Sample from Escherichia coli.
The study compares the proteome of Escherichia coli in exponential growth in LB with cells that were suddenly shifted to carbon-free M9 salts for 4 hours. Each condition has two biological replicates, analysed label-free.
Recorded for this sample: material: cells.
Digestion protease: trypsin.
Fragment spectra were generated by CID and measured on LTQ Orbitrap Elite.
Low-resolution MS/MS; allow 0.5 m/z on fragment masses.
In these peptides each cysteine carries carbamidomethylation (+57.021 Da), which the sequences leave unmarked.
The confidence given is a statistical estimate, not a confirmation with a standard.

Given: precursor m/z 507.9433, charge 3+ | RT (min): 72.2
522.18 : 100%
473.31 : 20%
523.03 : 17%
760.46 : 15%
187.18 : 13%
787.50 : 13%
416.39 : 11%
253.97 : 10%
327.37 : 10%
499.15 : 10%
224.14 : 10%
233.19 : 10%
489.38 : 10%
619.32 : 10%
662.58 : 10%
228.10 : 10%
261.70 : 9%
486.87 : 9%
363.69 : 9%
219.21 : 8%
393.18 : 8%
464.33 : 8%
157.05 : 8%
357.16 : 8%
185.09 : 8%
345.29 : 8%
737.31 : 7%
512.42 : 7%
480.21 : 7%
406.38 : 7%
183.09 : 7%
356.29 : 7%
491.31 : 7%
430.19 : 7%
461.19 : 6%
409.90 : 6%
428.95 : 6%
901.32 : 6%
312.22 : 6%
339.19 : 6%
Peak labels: y_4 522.18; y_4 2+ 261.70; y_12 2+ 662.58; b_3 +TPI 312.22; b_5 +AE 512.42; b_9 901.32; b_8-NH3 737.31; y_4 13C 523.03
Leading candidate: TPIAEGGKFVPYSR (good, 90%)
Modified residues: none
Chemical formula: C70H108N18O20
Theoretical neutral mass: 1520.7987 Da
Backbone bonds with an ion: 5 of 13
Protein match: Bifunctional polyhydroxybutyrate synthase / ABC transporter periplasmic binding protein (ydcS, P76108)
Protein positions: 356-369
Taxon: Escherichia coli
Residues the ladder does not order: T1-P2, A4-E5, G6-F9, P11-R14